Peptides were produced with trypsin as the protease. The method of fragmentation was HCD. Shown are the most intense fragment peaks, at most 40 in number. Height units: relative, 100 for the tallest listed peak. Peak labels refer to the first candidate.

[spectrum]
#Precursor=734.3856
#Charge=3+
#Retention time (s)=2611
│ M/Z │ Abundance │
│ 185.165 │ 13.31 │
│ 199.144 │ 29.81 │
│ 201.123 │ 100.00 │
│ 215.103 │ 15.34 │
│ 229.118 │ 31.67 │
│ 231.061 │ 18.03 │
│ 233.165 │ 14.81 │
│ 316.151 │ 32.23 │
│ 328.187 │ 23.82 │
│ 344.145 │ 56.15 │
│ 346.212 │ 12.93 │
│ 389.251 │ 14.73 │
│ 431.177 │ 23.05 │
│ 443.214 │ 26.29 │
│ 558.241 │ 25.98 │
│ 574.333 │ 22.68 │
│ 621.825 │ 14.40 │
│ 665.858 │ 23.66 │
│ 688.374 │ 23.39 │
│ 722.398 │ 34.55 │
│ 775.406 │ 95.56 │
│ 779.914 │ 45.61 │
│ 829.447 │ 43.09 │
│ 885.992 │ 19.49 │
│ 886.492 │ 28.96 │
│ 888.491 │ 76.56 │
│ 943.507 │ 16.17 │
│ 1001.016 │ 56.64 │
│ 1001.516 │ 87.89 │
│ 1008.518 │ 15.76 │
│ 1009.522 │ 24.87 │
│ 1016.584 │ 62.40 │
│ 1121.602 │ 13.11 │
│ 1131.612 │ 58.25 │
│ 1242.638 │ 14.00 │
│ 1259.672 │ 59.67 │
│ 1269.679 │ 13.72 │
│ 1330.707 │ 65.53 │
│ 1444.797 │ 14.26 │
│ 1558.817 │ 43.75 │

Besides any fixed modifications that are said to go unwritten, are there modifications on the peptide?
No, nothing to report.

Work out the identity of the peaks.
389.251 -> y3, 574.333 -> y5, 688.374 -> y6, 775.406 -> y7, 888.491 -> y8, 1016.584 -> y9, 1131.612 -> y10, 1259.672 -> y11, 1330.707 -> y12, 665.858 -> y12++, 722.398 -> y13++, 1558.817 -> y14, 779.914 -> y14++, 829.447 -> y15++, 885.992 -> y16++, 943.507 -> y17++, 1001.016 -> y18++, 201.123 -> b2, 316.151 -> b3, 431.177 -> b4, 1242.638 -> y11-NH3, 621.825 -> y11-NH3++, 215.103 -> int. VD, 229.118 -> int. DL, 231.061 -> int. DD, 328.187 -> int. DLV, 344.145 -> int. DDL, 443.214 -> int. VDDL, 886.492 -> y16++ isotope, 1001.516 -> y18++ isotope

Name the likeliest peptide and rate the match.
1) TVDDLVDLAQDKLSNGQLTR [99%]